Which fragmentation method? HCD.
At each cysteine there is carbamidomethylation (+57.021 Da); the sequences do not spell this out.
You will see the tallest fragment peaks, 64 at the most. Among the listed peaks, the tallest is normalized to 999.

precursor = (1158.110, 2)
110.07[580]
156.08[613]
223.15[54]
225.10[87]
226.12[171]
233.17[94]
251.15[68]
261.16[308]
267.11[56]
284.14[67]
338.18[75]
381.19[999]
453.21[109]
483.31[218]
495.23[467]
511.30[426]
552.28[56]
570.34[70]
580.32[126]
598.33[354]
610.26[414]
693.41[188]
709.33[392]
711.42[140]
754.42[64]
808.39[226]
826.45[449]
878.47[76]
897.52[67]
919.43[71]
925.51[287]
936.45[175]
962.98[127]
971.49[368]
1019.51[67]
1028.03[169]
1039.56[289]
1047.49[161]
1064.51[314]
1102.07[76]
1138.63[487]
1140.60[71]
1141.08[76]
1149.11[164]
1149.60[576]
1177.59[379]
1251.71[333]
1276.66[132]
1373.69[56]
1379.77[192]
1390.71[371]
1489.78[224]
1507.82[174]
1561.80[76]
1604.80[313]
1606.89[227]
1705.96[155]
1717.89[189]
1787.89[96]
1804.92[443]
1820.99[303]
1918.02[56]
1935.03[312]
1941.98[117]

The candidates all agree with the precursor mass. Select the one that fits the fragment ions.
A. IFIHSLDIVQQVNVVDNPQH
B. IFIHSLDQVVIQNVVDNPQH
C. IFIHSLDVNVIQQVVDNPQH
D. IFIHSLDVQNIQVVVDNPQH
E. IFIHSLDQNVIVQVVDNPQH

IFIHSLDVNVIQQVVDNPQH, candidate C.

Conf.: high
Fragment annotation: 110.07 (immonium H), 156.08 (y(1)), 223.15 (int. IH-CO), 225.10 (int. HS), 226.12 (int. PQ), 233.17 (a(2)), 251.15 (int. IH), 261.16 (b(2)), 267.11 (y(2)-NH3), 284.14 (y(2)), 338.18 (int. IHS), 381.19 (y(3)), 453.21 (int. HSLD), 483.31 (a(4)), 495.23 (y(4)), 511.30 (b(4)), 580.32 (b(5)-H2O), 598.33 (b(5)), 610.26 (y(5)), 693.41 (b(6)-H2O), 709.33 (y(6)), 711.42 (b(6)), 754.42 (b(13)++), 808.39 (y(7)), 826.45 (b(7)), 897.52 (a(8)), 919.43 (y(8)-NH3), 925.51 (b(8)), 936.45 (y(8)), 962.98 (y(17)-NH3++), 971.49 (y(17)++), 1028.03 (y(18)++), 1039.56 (b(9)), 1047.49 (y(9)-NH3), 1064.51 (y(9)), 1138.63 (b(10)), 1149.11 (precursor-H2O++), 1149.60 (precursor-NH3++), 1177.59 (y(10)), 1251.71 (b(11)), 1276.66 (y(11)), 1373.69 (y(12)-NH3), 1379.77 (b(12)), 1390.71 (y(12)), 1489.78 (y(13)), 1507.82 (b(13)), 1604.80 (y(14)), 1606.89 (b(14)), 1705.96 (b(15)), 1717.89 (y(15)), 1787.89 (y(16)-NH3), 1804.92 (y(16)), 1820.99 (b(16)), 1918.02 (b(17)-NH3), 1935.03 (b(17)), 1941.98 (y(17))